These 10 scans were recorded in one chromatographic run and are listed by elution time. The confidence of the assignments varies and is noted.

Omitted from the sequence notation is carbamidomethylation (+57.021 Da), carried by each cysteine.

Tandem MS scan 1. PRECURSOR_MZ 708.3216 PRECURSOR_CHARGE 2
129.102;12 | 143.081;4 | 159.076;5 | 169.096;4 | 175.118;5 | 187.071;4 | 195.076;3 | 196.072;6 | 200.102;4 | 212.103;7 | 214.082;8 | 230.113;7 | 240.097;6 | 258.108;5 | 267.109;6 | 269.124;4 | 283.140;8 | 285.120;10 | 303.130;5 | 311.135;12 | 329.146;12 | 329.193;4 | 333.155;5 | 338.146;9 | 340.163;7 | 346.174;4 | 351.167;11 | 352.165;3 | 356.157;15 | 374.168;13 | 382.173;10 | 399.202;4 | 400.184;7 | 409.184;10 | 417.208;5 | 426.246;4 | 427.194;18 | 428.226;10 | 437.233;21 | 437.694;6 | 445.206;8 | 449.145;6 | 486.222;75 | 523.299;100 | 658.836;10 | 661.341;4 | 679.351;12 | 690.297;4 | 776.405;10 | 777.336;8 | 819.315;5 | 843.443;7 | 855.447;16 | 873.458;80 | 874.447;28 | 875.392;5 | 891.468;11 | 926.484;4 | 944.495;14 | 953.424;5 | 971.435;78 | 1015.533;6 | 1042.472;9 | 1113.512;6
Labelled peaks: 143.081 AA internal, 159.076 SA internal, 169.096 AP internal, 175.118 y1, 212.103 SAA-H2O internal, 214.082 b3-H2O, 230.113 SAA internal, 285.120 b4-H2O, 303.130 b4, 329.193 y3, 346.174 a5, 356.157 b5-H2O, 374.168 b5, 417.208 a6, 426.246 y4, 427.194 b6-H2O, 437.233 y9-H3PO4++, 437.694 y8++, 445.206 b6, 449.145 PPSS(+79.97) internal, 486.222 y9++, 523.299 y5, 679.351 y7-H3PO4, 690.297 y6, 776.405 y8-H3PO4, 777.336 y7, 873.458 y9-H3PO4, 944.495 y10-H3PO4, 953.424 y9-H2O, 971.435 y9, 1015.533 y11-H3PO4, 1042.472 y10, 1113.512 y11
Call: GSSAAAPPSS(+79.97)PPPGR, good, 90%; alternatively GSSAAAPPS(+79.97)SPPPGR, speculative, 5%
These differ only in where the modification sits.
Modifications: phosphorylation on S10
Molecular formula: C56H91N18O23P

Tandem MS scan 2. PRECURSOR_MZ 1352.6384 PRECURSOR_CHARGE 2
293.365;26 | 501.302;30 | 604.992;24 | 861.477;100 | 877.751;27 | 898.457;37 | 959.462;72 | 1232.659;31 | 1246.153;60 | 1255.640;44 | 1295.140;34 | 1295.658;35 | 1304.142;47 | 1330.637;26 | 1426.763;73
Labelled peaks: 501.302 y4, 861.477 y8-H3PO4, 898.457 b10, 959.462 y8, 1232.659 y11-H3PO4, 1330.637 y11, 1426.763 y13-H3PO4
Call: AAVGVTGNDITT(+79.97)PPNKEPPPS(+79.97)PEKK, tentative, 50%; alternatively AAVGVT(+79.97)GNDITTPPNKEPPPS(+79.97)PEKK, speculative, 5%; alternatively something else, tentative, 45%
These differ only in where the modification sits.

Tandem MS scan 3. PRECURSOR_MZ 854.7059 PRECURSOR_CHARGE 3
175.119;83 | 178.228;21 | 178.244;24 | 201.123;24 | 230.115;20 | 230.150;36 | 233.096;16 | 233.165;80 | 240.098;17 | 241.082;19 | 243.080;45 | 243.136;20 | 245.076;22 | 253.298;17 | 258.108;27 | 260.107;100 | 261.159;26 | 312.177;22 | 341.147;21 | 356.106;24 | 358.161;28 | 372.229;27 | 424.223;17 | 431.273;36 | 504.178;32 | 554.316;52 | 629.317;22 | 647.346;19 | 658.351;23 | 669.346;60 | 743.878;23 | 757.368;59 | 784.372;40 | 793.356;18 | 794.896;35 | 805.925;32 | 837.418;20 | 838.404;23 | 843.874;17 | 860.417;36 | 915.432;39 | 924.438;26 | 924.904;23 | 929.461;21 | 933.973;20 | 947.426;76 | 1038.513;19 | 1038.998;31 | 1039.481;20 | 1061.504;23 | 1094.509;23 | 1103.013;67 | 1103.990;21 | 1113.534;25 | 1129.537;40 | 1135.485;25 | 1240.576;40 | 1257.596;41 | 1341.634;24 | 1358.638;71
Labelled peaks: 175.119 y1, 230.115 TQ internal, 230.150 TK internal, 233.096 MT internal, 240.098 QE-H2O internal, 243.080 b2-NH3, 243.136 IE internal, 245.076 ED internal, 258.108 QE internal, 260.107 b2, 312.177 y2, 358.161 EDI internal, 504.178 b4, 554.316 y4, 669.346 y5, 743.878 y12-H3PO4++, 784.372 y6, 924.438 y15-H3PO4++, 947.426 y7, 1038.513 y17-H3PO4++, 1103.013 y18-H3PO4++, 1129.537 y9-H3PO4, 1257.596 y10-H3PO4, 1358.638 y11-H3PO4
Call: MQEDIEMTKTQS(+79.97)IYDDKNHR, good, 95%; alternatively MQEDIEMTKT(+79.97)QSIYDDKNHR, speculative, 5%
These differ only in where the modification sits.
Modifications: phosphorylation on S12
Molecular formula: C102H165N30O41PS2

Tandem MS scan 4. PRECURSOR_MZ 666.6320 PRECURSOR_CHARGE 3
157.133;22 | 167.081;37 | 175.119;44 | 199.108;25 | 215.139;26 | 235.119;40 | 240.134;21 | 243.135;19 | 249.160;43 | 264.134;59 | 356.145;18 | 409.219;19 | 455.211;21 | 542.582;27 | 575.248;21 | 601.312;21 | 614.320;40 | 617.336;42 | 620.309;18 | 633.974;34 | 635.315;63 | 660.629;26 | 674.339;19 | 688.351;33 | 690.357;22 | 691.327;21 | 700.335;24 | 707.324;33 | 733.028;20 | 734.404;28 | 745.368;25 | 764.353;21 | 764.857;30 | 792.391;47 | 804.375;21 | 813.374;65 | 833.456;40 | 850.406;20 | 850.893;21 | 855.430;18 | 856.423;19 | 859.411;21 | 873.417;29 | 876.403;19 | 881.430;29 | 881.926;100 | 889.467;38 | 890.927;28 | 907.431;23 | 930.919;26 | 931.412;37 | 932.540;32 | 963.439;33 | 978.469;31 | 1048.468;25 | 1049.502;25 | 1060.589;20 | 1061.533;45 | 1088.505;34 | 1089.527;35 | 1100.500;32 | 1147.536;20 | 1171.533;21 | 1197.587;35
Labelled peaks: 175.119 y1, 235.119 b2, 356.145 EPE internal, 409.219 y3, 633.974 p-H3PO4+++, 635.315 y5, 660.629 p-H2O+++, 764.353 y6, 881.926 y15-H3PO4++, 930.919 y15++, 931.412 y15++ 13C, 1061.533 y9
Call: HPS(+79.97)YRSEPSLEPESFR, tentative, 45%; alternatively HPSYRS(+79.97)EPSLEPESFR, speculative, 35%; alternatively HPSY(+79.97)RSEPSLEPESFR, speculative, 5%
These differ only in where the modification sits.

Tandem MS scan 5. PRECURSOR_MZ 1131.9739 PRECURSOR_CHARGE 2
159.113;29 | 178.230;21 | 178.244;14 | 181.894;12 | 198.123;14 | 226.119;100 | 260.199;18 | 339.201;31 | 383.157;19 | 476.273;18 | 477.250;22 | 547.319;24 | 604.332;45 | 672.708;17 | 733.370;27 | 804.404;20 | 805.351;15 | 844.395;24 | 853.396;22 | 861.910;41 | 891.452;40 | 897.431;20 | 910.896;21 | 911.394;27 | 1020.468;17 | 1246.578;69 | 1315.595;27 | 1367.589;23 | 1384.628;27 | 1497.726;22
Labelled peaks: 159.113 a2, 198.123 PQ-CO internal, 226.119 PQ internal, 260.199 y2, 339.201 PQI internal, 476.273 y4, 547.319 y5, 604.332 y6, 733.370 y7, 804.404 y8, 891.452 y9, 910.896 y17-H3PO4++, 911.394 y17-H3PO4++ 13C, 1020.468 y10, 1246.578 y12, 1315.595 y13-H3PO4
Call: SVSAPQIS(+79.97)S(+79.97)PEESAEGADTIK, speculative, 35%; alternatively SVS(+79.97)APQISS(+79.97)PEESAEGADTIK, speculative, 30%; alternatively S(+79.97)VSAPQISS(+79.97)PEESAEGADTIK, speculative, 25%
These differ only in where the modification sits.

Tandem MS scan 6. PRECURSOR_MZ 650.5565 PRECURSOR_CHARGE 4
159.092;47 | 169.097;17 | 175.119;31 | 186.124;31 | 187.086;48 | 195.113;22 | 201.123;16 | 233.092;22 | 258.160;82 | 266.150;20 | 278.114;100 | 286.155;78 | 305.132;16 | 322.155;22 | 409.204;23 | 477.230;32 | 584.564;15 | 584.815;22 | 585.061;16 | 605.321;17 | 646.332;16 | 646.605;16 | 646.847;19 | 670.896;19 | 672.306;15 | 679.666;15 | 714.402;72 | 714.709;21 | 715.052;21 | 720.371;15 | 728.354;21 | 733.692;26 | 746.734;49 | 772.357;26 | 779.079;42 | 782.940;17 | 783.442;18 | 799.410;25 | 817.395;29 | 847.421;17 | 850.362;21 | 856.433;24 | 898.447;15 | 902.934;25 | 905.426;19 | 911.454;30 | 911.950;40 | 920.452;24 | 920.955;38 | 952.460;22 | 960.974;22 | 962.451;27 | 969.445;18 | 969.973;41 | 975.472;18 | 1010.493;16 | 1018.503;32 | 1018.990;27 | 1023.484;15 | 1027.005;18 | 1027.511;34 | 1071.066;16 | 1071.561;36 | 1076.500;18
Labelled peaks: 159.092 imm. W, 258.160 a2, 286.155 b2, 409.204 y7++, 477.230 y4, 605.321 y5, 679.666 y17+++, 799.410 y7-H2O, 817.395 y7, 905.426 b7, 920.452 y16-H3PO4++, 920.955 y16-H3PO4++ 13C, 969.445 y16++, 969.973 y17-H3PO4++, 1018.990 y17++, 1027.005 y18-H3PO4++, 1027.511 y18-H3PO4++ 13C
Call: VWYNVENWRPAVTS(+79.97)PDKNSEK, tentative, 60%; alternatively VWYNVENWRPAVT(+79.97)SPDKNSEK, speculative, 30%
These differ only in where the modification sits.

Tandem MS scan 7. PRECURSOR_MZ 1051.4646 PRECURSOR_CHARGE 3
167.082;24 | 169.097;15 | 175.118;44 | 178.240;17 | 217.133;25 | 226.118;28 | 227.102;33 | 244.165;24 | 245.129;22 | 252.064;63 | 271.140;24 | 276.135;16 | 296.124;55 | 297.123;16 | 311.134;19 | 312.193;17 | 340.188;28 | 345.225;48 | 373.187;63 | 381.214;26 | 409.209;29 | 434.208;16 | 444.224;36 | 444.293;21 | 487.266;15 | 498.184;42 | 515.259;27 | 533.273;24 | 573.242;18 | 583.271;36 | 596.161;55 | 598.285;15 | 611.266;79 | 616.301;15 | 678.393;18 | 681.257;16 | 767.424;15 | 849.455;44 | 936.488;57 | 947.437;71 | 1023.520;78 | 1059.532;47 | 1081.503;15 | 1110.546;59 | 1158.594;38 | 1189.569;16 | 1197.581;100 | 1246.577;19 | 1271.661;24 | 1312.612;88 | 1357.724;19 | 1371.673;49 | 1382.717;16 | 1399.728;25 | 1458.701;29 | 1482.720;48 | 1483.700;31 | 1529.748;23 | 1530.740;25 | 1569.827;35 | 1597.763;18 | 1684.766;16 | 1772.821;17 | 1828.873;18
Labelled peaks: 175.118 y1, 271.140 QAA internal, 340.188 PEI internal, 345.225 y3, 373.187 PFQ internal, 444.224 PFQA internal, 444.293 y4, 498.184 b5-H3PO4, 515.259 PFQAA internal, 596.161 b5, 611.266 b6-H3PO4, 678.393 y6, 849.455 y8, 936.488 y9, 1023.520 y10, 1110.546 y11, 1197.581 y12, 1312.612 y13, 1482.720 y15, 1597.763 y16, 1684.766 y17
Call: SDS(+79.97)PEIPFQAATGSSDGLDSSSSGNSFVGLR, good, 85%; alternatively S(+79.97)DSPEIPFQAATGSSDGLDSSSSGNSFVGLR, speculative, 15%
These differ only in where the modification sits.
Modifications: phosphorylation on S3
Molecular formula: C128H199N36O55P

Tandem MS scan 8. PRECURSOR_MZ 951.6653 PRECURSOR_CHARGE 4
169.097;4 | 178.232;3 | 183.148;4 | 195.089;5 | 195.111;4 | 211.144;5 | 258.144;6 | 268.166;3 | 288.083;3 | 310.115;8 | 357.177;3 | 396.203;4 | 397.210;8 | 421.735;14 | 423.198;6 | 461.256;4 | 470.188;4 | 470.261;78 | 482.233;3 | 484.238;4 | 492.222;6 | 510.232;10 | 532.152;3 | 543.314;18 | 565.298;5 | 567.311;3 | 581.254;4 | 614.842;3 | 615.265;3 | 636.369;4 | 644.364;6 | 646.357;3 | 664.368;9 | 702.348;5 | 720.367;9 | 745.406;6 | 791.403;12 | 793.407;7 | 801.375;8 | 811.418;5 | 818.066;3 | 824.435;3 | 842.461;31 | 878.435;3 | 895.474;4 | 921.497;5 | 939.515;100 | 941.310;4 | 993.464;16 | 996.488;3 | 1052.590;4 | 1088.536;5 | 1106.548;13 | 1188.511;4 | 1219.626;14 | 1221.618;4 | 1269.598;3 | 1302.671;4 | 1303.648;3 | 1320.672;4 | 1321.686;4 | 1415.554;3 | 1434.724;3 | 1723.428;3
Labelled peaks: 169.097 PA internal, 183.148 PL-CO internal, 195.089 b2, 195.111 PP internal, 211.144 PL internal, 258.144 y2-H2O, 268.166 PAV internal, 288.083 GDD internal, 310.115 b3, 396.203 b8++, 397.210 PPTT internal, 421.735 y8++, 423.198 b4, 461.256 y9-H2O++, 470.261 y9++, 482.233 a5, 484.238 PLASD internal, 492.222 b5-H2O, 510.232 b5, 543.314 y5, 565.298 PPTTPA internal, 567.311 PTTPAV internal, 644.364 y6, 702.348 b7-H2O, 720.367 b7, 745.406 y7, 791.403 b8, 842.461 y8, 878.435 b9, 921.497 y9-H2O, 939.515 y9, 993.464 b10, 1052.590 y10, 1088.536 b11-H2O, 1106.548 b11, 1219.626 b12, 1302.671 b13-H2O, 1320.672 b13, 1321.686 b13 13C, 1434.724 b14
Call: GHDLSPLASDILTNTS(+79.97)GS(+79.97)MDEGDDYLPPTTPAVEK, speculative, 30%; alternatively GHDLSPLASDILTNT(+79.97)SGS(+79.97)MDEGDDYLPPTTPAVEK, speculative, 20%; alternatively GHDLSPLASDILTNT(+79.97)S(+79.97)GSMDEGDDYLPPTTPAVEK, speculative, 15%; alternatively GHDLSPLASDILTNTS(+79.97)GSMDEGDDY(+79.97)LPPTTPAVEK, speculative, 15%; alternatively something else, speculative, 20%
These differ only in where the modification sits.

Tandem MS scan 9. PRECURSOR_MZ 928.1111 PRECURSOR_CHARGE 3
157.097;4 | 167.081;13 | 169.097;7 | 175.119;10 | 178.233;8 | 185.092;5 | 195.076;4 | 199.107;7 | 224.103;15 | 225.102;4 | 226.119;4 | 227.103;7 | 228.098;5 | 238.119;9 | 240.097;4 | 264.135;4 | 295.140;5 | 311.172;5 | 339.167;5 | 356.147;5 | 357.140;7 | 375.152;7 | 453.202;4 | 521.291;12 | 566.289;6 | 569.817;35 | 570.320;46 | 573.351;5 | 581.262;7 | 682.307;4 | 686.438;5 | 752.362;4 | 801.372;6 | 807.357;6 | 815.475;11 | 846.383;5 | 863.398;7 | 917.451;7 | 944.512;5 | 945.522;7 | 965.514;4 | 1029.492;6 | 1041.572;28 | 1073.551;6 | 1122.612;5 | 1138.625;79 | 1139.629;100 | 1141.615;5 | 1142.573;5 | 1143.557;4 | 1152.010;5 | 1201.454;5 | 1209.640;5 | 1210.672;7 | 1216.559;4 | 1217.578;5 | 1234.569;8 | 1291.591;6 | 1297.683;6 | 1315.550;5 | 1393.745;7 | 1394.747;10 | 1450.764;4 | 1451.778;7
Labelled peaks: 175.119 y1, 228.098 b3-H2O, 356.147 PEE internal, 357.140 b4-H2O, 375.152 b4, 521.291 y8++, 569.817 y9++, 570.320 y9++ 13C, 573.351 y4, 686.438 y5, 752.362 PPEEIW internal, 815.475 y6, 863.398 b9-H3PO4, 944.512 y7, 1041.572 y8, 1138.625 y9, 1139.629 y9 13C, 1201.454 b13-H2O, 1234.569 b14-H3PO4, 1291.591 b15-H3PO4, 1393.745 y12, 1394.747 y12 13C, 1450.764 y13, 1451.778 y13 13C
Call: TGSEPS(+79.97)PPQGGGSLGPSAPPEEIWVLR, fair, 80%; alternatively TGSEPSPPQGGGS(+79.97)LGPSAPPEEIWVLR, speculative, 5%; alternatively something else, speculative, 15%
These differ only in where the modification sits.

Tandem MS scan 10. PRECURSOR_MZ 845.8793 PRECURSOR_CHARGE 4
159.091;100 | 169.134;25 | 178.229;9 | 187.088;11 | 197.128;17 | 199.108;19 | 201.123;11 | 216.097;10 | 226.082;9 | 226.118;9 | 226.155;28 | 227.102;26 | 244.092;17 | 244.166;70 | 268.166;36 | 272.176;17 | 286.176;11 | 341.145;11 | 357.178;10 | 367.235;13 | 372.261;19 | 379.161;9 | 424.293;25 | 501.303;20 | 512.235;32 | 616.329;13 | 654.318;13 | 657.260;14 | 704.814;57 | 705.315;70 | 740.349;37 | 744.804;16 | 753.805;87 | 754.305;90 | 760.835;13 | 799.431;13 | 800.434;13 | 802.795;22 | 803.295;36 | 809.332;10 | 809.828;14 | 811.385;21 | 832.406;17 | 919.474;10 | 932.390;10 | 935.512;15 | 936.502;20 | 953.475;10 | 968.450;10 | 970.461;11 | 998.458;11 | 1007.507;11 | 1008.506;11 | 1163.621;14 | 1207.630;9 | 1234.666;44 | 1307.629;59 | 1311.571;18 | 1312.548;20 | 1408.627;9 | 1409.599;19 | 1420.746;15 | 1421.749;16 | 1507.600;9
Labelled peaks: 159.091 imm. W, 226.155 y2-H2O, 244.166 y2, 341.145 NEP internal, 357.178 INE internal, 372.261 y3, 424.293 b4, 501.303 y4, 512.235 PEGLD internal, 616.329 y5, 753.805 y13-H3PO4++, 754.305 y13-H3PO4++ 13C, 802.795 y13++, 803.295 y13++ 13C, 832.406 y7, 935.512 b9, 1163.621 b11, 1234.666 b12, 1420.746 b13, 1421.749 b13 13C
Call: KVPVPEGLDLDAWINEPPS(+79.97)DS(+79.97)ESEDEKPK, good, 85%; alternatively something else, speculative, 15%
Modifications: phosphorylation on S19 and phosphorylation on S21
Molecular formula: C141H220N34O58P2

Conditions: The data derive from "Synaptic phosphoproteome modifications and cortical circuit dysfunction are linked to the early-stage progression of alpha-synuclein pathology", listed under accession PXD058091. Source species: Mus musculus. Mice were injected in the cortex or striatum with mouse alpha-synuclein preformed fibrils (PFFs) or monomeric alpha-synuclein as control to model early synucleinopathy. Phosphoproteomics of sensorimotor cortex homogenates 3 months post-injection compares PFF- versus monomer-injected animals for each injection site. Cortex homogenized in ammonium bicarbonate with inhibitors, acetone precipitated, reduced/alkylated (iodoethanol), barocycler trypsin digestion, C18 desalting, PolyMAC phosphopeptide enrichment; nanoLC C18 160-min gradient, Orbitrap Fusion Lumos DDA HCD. Conditions of this sample: strain: C57; material: sensorimotor cortex homogenate; treatment: monomeric alpha-synuclein (control); time: 3 months post-injection; extract: phosphopeptide enrichment (PolyMAC). Digestion protease: trypsin. Instrument: Orbitrap Fusion Lumos; fragmentation: HCD.